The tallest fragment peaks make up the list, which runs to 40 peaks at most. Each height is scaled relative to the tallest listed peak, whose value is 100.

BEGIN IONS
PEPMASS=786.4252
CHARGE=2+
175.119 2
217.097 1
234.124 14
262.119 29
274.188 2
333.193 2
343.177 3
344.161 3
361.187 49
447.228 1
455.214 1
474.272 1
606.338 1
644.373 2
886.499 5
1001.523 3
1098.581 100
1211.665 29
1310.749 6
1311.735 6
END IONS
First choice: NFVLPDEIIQEVR [high]
Elemental formula: C71H114N18O22
Calculated monoisotopic mass: 1570.8355 Da
Matched intensity: 95%
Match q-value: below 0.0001
Source protein: MRG/MORF4L-binding protein (Mrgbp, Q9DAT2)
Taxon: Mus musculus
Observed mass: 1570.836 Da
Order not fixed by the main ion series: N1-F2, E7-I8, I9-E11
Peaks accounted for:
175.119,y(1)
234.124,a(2)
262.119,b(2)
274.188,y(2)
333.193,a(3)
343.177,b(3)-H2O
344.161,b(3)-NH3
361.187,b(3)
455.214,LPDE internal
474.272,b(4)
606.338,y(10)^2
644.373,y(5)
886.499,y(7)
1001.523,y(8)
1098.581,y(9)
1211.665,y(10)

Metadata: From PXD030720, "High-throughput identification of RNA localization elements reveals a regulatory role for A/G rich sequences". The sample comes from Mus musculus. Recorded for this sample: material: RNA pull-down eluate from differentiated neuronal cell lysate; extract: desthiobiotinylated RNA affinity purification. Proteins were proteolysed with trypsin. Acquisition was done on Q Exactive HF. Peaks come from MaxQuant's processed lists, in which most multiply charged fragments are given as 1+.